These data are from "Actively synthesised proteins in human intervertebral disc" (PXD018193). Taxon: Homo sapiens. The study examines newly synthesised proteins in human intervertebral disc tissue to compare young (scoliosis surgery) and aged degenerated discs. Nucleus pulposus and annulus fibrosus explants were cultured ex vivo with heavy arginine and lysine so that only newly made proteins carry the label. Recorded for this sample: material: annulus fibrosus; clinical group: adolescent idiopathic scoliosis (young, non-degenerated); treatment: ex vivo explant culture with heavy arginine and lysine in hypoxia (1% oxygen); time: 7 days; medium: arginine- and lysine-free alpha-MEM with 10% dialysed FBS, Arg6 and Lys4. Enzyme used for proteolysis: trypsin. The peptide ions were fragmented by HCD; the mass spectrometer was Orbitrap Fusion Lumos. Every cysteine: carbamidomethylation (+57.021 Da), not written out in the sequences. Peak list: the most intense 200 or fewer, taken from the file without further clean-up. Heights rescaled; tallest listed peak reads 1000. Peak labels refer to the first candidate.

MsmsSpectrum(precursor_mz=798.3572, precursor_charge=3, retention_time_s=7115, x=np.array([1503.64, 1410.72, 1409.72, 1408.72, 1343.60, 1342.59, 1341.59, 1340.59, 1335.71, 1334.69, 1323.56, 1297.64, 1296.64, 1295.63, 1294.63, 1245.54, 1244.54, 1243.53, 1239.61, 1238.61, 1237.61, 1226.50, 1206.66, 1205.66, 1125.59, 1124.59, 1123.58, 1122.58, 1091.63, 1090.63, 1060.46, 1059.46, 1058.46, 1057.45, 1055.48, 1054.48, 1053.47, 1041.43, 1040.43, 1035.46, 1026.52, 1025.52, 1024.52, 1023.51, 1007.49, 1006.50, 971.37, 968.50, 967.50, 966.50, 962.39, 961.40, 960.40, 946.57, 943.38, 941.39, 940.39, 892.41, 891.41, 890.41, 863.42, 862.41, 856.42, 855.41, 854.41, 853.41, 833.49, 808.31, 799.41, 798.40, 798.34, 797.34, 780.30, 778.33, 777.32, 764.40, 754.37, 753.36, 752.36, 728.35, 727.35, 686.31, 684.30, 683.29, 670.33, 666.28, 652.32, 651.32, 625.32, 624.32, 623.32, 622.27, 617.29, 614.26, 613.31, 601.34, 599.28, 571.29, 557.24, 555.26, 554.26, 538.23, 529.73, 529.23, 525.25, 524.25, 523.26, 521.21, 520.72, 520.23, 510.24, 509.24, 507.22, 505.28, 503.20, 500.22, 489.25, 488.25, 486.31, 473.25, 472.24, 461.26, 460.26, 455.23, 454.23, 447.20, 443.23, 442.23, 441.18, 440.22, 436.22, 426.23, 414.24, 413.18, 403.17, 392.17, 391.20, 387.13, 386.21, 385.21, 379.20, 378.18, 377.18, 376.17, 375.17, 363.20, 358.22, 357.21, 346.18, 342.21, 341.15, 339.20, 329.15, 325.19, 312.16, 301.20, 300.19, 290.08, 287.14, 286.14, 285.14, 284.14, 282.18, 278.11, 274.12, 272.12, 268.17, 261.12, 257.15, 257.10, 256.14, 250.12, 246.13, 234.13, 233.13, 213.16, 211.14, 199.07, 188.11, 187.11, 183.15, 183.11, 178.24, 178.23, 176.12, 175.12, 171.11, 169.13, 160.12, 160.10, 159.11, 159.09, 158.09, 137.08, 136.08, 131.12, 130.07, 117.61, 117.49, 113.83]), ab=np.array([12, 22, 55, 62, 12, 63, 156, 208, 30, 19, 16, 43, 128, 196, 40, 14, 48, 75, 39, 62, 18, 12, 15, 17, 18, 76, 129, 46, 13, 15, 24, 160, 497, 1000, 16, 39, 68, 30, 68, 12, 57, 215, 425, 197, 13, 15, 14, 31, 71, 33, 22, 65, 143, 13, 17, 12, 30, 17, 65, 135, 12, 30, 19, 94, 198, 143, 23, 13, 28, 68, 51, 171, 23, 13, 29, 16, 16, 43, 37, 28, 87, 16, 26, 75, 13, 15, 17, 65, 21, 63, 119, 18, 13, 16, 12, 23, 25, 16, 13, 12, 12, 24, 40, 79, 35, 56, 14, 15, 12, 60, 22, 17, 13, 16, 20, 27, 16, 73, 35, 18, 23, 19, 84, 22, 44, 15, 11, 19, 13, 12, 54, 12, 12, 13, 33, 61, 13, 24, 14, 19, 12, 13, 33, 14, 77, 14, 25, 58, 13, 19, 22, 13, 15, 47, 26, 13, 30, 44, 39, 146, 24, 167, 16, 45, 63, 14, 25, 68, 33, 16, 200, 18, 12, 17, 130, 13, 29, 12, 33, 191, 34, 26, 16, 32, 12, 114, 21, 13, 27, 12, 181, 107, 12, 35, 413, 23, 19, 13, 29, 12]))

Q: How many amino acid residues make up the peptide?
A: 19 residues in total.

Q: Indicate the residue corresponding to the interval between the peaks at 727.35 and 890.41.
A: The two peaks differ by 163.06; this matches tyrosine (Y), residue mass 163.06.

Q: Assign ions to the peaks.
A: 175.12 -> y1, 392.17 -> y3, 520.23 -> y4, 683.29 -> y5, 960.40 -> y7, 1057.45 -> y8, 529.23 -> y8(2+), 1243.53 -> y9, 622.27 -> y9(2+), 1340.59 -> y10, 1503.64 -> y11, 274.12 -> b2, 403.17 -> b3, 500.22 -> b4, 613.31 -> b5, 670.33 -> b6, 727.35 -> b7, 890.41 -> b8, 1053.47 -> b9, 158.09 -> y1-17, 503.20 -> y4-17, 943.38 -> y7-17, 1040.43 -> y8-17, 520.72 -> y8-17(2+), 1226.50 -> y9-17, 1323.56 -> y10-17, 1035.46 -> b9-18, 246.13 -> a2, 375.17 -> a3, 862.41 -> a8, 171.11 -> int LG, 183.15 -> int PL-28, 211.14 -> int PL, 233.13 -> int YP-28, 250.12 -> int YN-28, 256.14 -> int PW-28, 261.12 -> int YP, 268.17 -> int PLG, 278.11 -> int YN, 284.14 -> int PW, 290.08 -> int CE, 325.19 -> int PLGG, 387.13 -> int CEP, 391.20 -> int LGGY, 441.18 -> int YNY, 447.20 -> int YPW, 488.25 -> int PLGGY, 538.23 -> int PYNY, 651.32 -> int PLGGYY, 666.28 -> int PYNYQ, 136.08 -> Y immonium, 159.09 -> W immonium, 137.08 -> Y immonium 13C, 160.10 -> W immonium 13C, 176.12 -> y1 13C, 234.13 -> int YP-28 13C, 257.15 -> int PW-28 13C, 285.14 -> int PW 13C, 376.17 -> a3 13C, 489.25 -> int PLGGY 13C, 529.73 -> y8(2+) 13C, 652.32 -> int PLGGYY 13C, 684.30 -> y5 13C, 728.35 -> b7 13C, 863.42 -> a8 13C, 891.41 -> b8 13C, 892.41 -> b8 13C2, 961.40 -> y7 13C, 1041.43 -> y8-17 13C, 1054.48 -> b9 13C, 1055.48 -> b9 13C2, 1058.46 -> y8 13C, 1059.46 -> y8 13C2, 1060.46 -> y8 13C3, 1244.54 -> y9 13C, 1245.54 -> y9 13C2, 1341.59 -> y10 13C, 1342.59 -> y10 13C2, 1343.60 -> y10 13C3

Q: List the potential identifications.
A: {"ICEPLGGYYPWPYNYQGCR": "secure"}

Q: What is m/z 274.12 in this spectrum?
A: Ion: b2. m/z: 274.12. Corresponds to the first 2 residues (IC), charge 1+.

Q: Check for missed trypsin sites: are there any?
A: None.

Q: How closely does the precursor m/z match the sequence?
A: From the calculated m/z, 798.3541, an error of +3.9 ppm follows.